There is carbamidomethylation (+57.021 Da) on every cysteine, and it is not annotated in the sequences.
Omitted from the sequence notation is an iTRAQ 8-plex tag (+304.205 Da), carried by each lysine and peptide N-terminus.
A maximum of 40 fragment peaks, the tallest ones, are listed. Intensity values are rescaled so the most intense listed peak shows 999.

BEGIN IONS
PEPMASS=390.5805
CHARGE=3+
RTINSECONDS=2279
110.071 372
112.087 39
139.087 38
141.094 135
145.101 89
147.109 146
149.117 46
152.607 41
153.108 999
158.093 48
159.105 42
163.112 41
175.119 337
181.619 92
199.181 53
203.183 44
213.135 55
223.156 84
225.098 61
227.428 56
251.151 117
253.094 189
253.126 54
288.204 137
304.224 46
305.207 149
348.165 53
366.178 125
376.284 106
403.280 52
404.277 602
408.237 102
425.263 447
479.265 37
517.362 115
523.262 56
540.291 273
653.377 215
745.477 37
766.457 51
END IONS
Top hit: VLLDHLR, probability 99%
Modifications: only the fixed ones
Theoretical neutral mass: 1168.7235 Da
Explained intensity: 62%
Bonds covered: 6 of 6
Observed mass: 1168.720 Da
Residues the ladder does not order: none
Fragment assignments: 175.119: y1 | 288.204: y2 | 425.263: y3 | 213.135: y3^2+ | 540.291: y4 | 653.377: y5 | 766.457: y6 | 404.277: b1 | 517.362: b2 | 745.477: b4 | 158.093: y1-17 | 408.237: y3-17 | 523.262: y4-17 | 376.284: a1 | 223.156: int. HL-28 | 225.098: int. DH-28 | 251.151: int. HL | 253.094: int. DH | 366.178: int. LDH | 479.265: int. LLDH | 110.071: Imm-H | 112.087: Imm-R-17

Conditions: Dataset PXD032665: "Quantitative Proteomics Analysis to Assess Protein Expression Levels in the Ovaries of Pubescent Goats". The biological source of the sample is Capra hircus. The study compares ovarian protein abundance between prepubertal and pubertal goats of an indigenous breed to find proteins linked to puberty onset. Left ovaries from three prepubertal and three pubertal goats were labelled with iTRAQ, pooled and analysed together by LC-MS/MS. Recorded for this sample: strain: Anhui white goat; material: ovary; itraq mix: prepubertal and pubertal ovaries. Proteins were cut into peptides with trypsin. The mass spectrometer was Q Exactive HF.